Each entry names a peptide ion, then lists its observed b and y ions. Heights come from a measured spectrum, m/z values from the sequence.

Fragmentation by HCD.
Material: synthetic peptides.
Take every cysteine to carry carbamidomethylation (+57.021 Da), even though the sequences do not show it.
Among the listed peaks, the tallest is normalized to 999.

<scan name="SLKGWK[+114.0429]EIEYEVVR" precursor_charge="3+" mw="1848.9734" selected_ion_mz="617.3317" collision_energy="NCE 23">
<mz_array>794.404 665.362 528.795 593.317 825.436 502.298 472.253 907.488 761.388 943.500 572.319 201.123 639.838 674.848 1036.531 373.256 407.732 454.248 739.370 814.457 175.119 274.187 333.184 1056.584 329.218 788.904 1185.626 732.878 838.438 386.240 397.706 518.769</mz_array>
<intensity_array>999 859 509 490 340 330 260 260 200 200 180 160 160 150 150 140 140 100 100 90 80 80 60 60 50 50 50 40 40 30 30 20</intensity_array>
<ion>"y6" "y5" "b8^2" "b9^2" "y12^2" "y4" "b7^2" "y7" "y11^2" "b7" "b5" "b2" "y9^2" "b10^2" "y8" "y3" "b6^2" "y7^2" "b11^2" "b6" "y1" "y2" "y5^2" "b8" "b3" "b12^2" "b9" "y10^2" "b13^2" "b4" "y6^2" "y8^2"</ion>
</scan>

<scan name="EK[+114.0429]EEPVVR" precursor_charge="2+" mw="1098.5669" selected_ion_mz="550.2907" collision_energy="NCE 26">
<mz_array>470.309 728.394 599.351 175.119 485.769 372.188 274.187 501.230 373.256 630.273</mz_array>
<intensity_array>999 859 440 170 160 150 120 100 40 40</intensity_array>
<ion>"y4" "y6" "y5" "y1" "y7^2" "b2" "y2" "b3" "y3" "b4"</ion>
</scan>

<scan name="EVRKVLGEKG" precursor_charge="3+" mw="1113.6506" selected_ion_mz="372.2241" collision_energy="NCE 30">
<mz_array>390.198 204.134 503.282 513.314 306.695 333.177 252.145 612.383 385.219 443.777 493.311 456.269 257.161 602.351 782.488 229.118 363.237</mz_array>
<intensity_array>999 679 589 480 200 160 110 110 100 100 100 90 70 50 40 30 30</intensity_array>
<ion>"y4" "y2" "y5" "b4" "b5^2" "y3" "y5^2" "b5" "b3" "y8^2" "y9^2" "b8^2" "b4^2" "y6" "b7" "b2" "b6^2"</ion>
</scan>

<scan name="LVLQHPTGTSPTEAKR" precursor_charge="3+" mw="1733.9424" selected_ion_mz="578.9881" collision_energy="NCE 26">
<mz_array>761.902 351.201 213.160 641.331 572.801 701.394 811.436 1144.596 705.360 394.717 591.361 604.341 1034.563 503.294 175.119 788.426 374.251 947.531 326.244 517.785 1047.543</mz_array>
<intensity_array>999 270 260 260 250 210 200 130 90 60 60 60 60 50 40 40 20 20 10 10 10</intensity_array>
<ion>"y14^2" "y6^2" "b2" "y12^2" "y11^2" "y6" "y15^2" "y11" "y13^2" "y7^2" "b5" "y5" "b10" "y4" "y1" "y7" "y3" "b9" "b3" "b10^2" "y10"</ion>
</scan>

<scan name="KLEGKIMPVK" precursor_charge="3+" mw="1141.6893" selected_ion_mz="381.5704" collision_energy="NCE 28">
<mz_array>343.234 147.113 474.274 507.804 386.741 556.345 587.359 772.475 428.250 246.181 451.262 371.229 400.739 449.265 901.518 242.186 335.218 498.799 669.429 800.470 172.121 237.641 294.183 358.230 715.453</mz_array>
<intensity_array>999 666 569 361 263 263 236 194 153 139 139 97 83 83 69 55 55 55 55 55 42 28 28 28 14</intensity_array>
<ion>"y3" "y1" "y4" "y9^2" "y7^2" "b5" "y5" "y7" "b4" "y2" "y8^2" "b3" "b7^2" "b8^2" "y8" "b2" "b6^2" "b9^2" "b6" "b7" "y3^2" "y4^2" "y5^2" "y6^2" "y6"</ion>
</scan>

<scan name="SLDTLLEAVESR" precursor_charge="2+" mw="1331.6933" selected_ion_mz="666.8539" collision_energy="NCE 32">
<mz_array>803.426 690.342 561.299 1132.584 201.123 916.510 262.151 417.198 1017.557 316.150 490.262 391.194 530.282 175.119 643.366</mz_array>
<intensity_array>999 719 400 390 310 270 220 210 200 180 160 140 90 50 30</intensity_array>
<ion>"y7" "y6" "y5" "y10" "b2" "y8" "y2" "b4" "y9" "b3" "y4" "y3" "b5" "y1" "b6"</ion>
</scan>

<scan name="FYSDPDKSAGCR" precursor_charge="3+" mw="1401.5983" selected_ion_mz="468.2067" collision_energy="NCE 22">
<mz_array>546.741 445.711 628.272 311.139 503.225 513.198 550.240 392.171 463.208 339.671 398.171</mz_array>
<intensity_array>999 340 290 120 50 40 40 20 20 10 10</intensity_array>
<ion>"y10^2" "y8^2" "y11^2" "b2" "y9^2" "b4" "y5" "y3" "y4" "y6^2" "b3"</ion>
</scan>

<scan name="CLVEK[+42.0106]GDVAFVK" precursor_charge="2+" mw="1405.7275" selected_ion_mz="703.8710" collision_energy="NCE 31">
<mz_array>274.122 1034.552 1133.620 735.404 905.509 373.190 464.287 393.250 147.113 563.355 502.233 453.258 678.382 567.314 943.455 672.339 844.387</mz_array>
<intensity_array>999 929 909 589 480 470 220 170 160 160 110 70 70 60 30 20 20</intensity_array>
<ion>"b2" "y9" "y10" "y7" "y8" "b3" "y4" "y3" "y1" "y5" "b4" "y8^2" "y6" "y10^2" "b8" "b5" "b7"</ion>
</scan>

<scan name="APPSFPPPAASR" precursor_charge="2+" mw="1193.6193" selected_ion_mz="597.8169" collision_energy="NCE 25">
<mz_array>695.383 1026.537 562.298 500.250 169.097 513.772 597.303 842.452 929.484 348.195 353.182 266.150 421.730 175.119 1020.515</mz_array>
<intensity_array>999 689 629 390 290 190 170 100 90 80 60 30 30 20 20</intensity_array>
<ion>"y7" "y10" "y11^2" "b5" "b2" "y10^2" "b6" "y8" "y9" "y7^2" "b4" "b3" "y8^2" "y1" "b11"</ion>
</scan>